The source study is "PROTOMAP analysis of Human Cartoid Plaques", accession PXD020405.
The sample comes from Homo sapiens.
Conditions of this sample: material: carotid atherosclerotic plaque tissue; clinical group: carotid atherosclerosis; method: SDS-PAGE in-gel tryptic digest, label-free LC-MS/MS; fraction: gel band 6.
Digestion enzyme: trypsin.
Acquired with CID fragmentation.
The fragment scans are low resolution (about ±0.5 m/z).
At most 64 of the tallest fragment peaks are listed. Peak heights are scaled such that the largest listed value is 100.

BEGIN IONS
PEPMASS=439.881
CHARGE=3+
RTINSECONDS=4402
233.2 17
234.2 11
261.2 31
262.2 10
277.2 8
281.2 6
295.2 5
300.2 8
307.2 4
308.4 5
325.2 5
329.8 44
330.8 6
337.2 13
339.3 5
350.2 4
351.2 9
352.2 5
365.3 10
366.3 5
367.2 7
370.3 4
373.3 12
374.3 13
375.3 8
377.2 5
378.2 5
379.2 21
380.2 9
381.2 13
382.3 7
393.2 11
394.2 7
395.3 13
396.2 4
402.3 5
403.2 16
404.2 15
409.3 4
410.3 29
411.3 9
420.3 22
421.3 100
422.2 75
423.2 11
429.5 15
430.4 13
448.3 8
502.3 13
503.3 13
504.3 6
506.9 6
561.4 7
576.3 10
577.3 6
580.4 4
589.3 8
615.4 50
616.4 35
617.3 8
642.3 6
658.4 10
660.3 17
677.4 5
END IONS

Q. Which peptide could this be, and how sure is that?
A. SAM[+15.9949]PADAPLC[+57.0215]LR
Confidence: 0.99
Competing matches: -

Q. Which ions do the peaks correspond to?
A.
* 329.8 = y5++
* 365.3 = y6++
* 379.2 = b8++
* 403.2 = b4+
* 448.3 = y3+
* 561.4 = y4+
* 580.4 = y10++
* 589.3 = b6+
* 658.4 = y5+
* 660.3 = b7+

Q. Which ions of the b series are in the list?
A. b4, b6, b7 and b8.

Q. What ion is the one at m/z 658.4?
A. Peak m/z 658.4 -> y5+: the last 5 residues (PLCLR), charge 1+.

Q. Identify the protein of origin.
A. Fibromodulin (FMOD, Q06828), residues 358 to 369.

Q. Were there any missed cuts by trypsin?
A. No missed sites.